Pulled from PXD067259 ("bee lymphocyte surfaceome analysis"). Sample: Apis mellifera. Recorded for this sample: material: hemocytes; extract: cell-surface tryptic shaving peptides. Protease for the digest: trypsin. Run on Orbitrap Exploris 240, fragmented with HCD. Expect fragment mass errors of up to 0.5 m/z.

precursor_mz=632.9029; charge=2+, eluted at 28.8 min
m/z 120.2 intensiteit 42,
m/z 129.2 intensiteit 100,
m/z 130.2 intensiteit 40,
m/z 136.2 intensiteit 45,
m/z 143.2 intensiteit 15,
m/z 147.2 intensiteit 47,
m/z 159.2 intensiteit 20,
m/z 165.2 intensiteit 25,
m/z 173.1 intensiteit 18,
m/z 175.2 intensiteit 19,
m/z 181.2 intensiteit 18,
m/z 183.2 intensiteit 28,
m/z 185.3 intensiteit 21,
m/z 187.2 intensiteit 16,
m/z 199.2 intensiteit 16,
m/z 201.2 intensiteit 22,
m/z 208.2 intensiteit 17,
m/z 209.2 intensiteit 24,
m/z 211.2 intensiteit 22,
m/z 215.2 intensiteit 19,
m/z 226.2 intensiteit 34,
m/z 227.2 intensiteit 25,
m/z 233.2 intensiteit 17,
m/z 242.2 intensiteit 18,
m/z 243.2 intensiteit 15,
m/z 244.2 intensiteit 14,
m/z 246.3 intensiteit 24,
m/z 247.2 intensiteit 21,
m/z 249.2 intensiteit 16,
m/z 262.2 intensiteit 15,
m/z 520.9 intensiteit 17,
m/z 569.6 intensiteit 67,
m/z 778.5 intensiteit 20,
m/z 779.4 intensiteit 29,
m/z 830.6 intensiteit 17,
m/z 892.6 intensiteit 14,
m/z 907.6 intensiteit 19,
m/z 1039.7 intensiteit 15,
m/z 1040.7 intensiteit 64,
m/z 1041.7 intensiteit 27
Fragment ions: 147.2 -> y1 +K, 246.3 -> y2 +V, 1039.7 -> y9, 226.2 -> b2 +KP, 778.5 -> b7, 129.2 -> y1-H2O, 208.2 -> b2-H2O, 209.2 -> b2-NH3
Proposed peptides: {"KPPLTLQQIVK": "90%"}
Modifications: none | Molecular formula: C59H105N15O15 | Calculated monoisotopic mass: 1263.7915 Da | Precursor error: -0.2 ppm | Share of listed intensity explained: 27% | Bond coverage: 4 of 10 | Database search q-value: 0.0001 | From protein: Dolichyl-diphosphooligosaccharide--protein glycosyltransferase subunit 2 (LOC412045, A0A7M7LQ41) | Position in protein: 254-264 | Taxon: Apis mellifera | Order not fixed by the main ion series: K1-P2, P3-Q7, Q8-I9